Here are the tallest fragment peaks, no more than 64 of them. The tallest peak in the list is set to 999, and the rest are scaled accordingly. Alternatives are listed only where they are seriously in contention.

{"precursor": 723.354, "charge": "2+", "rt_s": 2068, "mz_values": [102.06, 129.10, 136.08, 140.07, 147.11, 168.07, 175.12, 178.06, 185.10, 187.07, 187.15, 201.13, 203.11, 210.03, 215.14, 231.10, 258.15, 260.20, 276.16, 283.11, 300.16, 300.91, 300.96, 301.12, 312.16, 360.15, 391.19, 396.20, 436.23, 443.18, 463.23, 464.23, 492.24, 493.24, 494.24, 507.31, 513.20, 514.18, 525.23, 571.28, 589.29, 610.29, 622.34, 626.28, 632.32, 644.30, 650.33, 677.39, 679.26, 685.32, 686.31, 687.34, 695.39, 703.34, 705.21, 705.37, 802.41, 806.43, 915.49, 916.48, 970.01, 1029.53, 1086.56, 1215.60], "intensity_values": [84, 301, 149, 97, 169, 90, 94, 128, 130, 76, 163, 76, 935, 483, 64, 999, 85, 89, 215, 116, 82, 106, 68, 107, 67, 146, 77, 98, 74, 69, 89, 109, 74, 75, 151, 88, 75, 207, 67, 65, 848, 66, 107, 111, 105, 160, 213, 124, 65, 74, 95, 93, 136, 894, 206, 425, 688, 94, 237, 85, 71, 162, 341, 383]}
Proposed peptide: TEEGNLVNPTDEK (prob. 99%)
Modified residues: none | Chemical formula: C59H96N16O26 | Cleavages seen: 11 of 12 | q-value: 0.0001 | Source protein: Peptide chain release factor 3 (prfC, A0A1D2K1X5) | Position in protein: 282-294 | Measured neutral mass: 1444.693 Da
Marked peaks: 147.11: y1; 276.16: y2; 391.19: y3; 492.24: y4; 589.29: y5; 703.34: y6; 802.41: y7; 915.49: y8; 1029.53: y9; 1086.56: y10; 1215.60: y11; 231.10: b2; 360.15: b3; 644.30: b6; 129.10: y1-H2O; 258.15: y2-H2O; 571.28: y5-H2O; 685.32: y6-H2O; 686.31: y6-NH3; 513.20: b5-H2O; 514.18: b5-NH3; 626.28: b6-H2O; 203.11: a2; 187.07: int EG; 283.11: int EGN-H2O; 301.12: int EGN; 443.18: int PTDE; 102.06: immonium E

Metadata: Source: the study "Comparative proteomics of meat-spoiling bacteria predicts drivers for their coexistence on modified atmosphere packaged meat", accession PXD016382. Experimental condition: material: bacterial cells; medium: meat simulation medium; time: exponential growth phase. The digest was prepared with trypsin. The mass spectrometer used was Q Exactive HF-X, with HCD as the fragmentation method.